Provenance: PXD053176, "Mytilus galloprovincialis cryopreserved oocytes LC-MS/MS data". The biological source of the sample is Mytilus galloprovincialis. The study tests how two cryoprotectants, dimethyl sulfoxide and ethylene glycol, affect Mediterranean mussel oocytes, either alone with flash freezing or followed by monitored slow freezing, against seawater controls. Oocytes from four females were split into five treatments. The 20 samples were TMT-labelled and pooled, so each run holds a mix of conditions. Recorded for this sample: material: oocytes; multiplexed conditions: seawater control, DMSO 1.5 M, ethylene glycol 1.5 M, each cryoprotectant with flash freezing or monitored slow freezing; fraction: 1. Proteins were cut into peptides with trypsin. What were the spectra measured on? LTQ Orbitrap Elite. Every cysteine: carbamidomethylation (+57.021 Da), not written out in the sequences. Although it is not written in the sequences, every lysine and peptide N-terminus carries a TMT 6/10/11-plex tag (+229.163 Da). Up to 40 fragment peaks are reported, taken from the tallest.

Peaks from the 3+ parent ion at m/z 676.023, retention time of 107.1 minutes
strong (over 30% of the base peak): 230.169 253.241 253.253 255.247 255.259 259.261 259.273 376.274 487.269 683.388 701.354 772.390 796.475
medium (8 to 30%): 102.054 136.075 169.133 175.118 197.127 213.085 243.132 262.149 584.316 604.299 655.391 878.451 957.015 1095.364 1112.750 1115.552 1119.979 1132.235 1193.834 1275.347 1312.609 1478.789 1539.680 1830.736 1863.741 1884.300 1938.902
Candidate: QEPVIEETVAPVESNR
How sure: 98%
Formula: C84[13C]4H145N22[15N]O31
Calculated mass: 2025.0581 Da
Protein: FERM domain-containing protein (MGAL_10B020586, A0A8B6CA82)
Neutral mass: 2025.047 Da
Residues the ladder does not order: Q1-E2, E6-V9, V12-N15
What each peak is:
immonium E 102.054
y1 175.118
intact tag 230.169
b2 487.269
b3 584.316
y5 604.299
a4 655.391
b4 683.388
y6 701.354
y7 772.390
b5 796.475